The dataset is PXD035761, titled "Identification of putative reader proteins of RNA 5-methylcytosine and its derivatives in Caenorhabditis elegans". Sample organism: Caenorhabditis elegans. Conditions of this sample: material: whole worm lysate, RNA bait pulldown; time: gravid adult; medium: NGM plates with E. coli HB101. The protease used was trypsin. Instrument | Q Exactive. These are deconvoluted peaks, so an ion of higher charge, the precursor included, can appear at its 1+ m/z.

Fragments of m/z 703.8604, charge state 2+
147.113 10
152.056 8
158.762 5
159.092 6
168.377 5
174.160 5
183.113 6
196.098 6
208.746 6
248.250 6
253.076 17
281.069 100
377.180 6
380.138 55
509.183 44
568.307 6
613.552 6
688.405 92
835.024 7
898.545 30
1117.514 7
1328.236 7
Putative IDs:
* C[Pyro-carbamidomethyl]HVEPIPPAYLK: weak
Precursor neutral mass: 1405.706 Da
Fragment assignments:
y1	147.11
a2	253.08
b2	281.07
b3	380.14
b4	509.18
y6	688.41
y8	898.55